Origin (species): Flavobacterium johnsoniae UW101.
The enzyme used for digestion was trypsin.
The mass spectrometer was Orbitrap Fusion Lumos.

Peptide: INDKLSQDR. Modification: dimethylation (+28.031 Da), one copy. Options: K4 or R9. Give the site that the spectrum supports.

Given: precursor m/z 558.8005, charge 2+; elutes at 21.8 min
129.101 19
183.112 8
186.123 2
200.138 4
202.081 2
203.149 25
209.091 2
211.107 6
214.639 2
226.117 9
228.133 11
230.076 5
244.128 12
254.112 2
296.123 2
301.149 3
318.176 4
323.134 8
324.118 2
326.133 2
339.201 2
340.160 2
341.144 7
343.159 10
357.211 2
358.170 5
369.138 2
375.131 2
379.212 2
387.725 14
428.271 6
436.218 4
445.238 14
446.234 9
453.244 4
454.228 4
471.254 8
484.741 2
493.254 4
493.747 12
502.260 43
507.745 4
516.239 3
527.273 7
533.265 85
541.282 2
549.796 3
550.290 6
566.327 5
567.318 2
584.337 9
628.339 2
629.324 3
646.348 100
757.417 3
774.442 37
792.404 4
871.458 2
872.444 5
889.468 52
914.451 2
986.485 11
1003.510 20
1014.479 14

y1 at 203.149, y4 at 533.265 and y5 at 646.348 can be matched with the modification on R9, but not with it on K4. The modification resides on R9; written in full, INDKLSQDR(me2).

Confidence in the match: high
Peak assignments:
- 186.12: y1-17
- 200.14: a2
- 202.08: int. ND-28
- 203.15: y1
- 211.11: b2-17
- 228.13: b2
- 230.08: int. ND
- 244.13: int. DK
- 301.15: y2-17
- 318.18: y2
- 326.13: b3-17
- 343.16: b3
- 357.21: int. DKL
- 358.17: int. NDK
- 379.21: y6-17(2+)
- 387.73: y6(2+)
- 445.24: y7(2+)
- 446.23: y3
- 453.24: b4-18
- 454.23: b4-17
- 471.25: b4
- 493.25: y8-18(2+)
- 493.75: y8-17(2+)
- 502.26: y8(2+)
- 516.24: y4-17
- 533.27: y4
- 549.80: parent-18(2+)
- 550.29: parent-17(2+)
- 566.33: b5-18
- 584.34: b5
- 628.34: y5-18
- 629.32: y5-17
- 646.35: y5
- 757.42: y6-17
- 774.44: y6
- 871.46: y7-18
- 872.44: y7-17
- 889.47: y7
- 914.45: b8
- 986.49: y8-17
- 1003.51: y8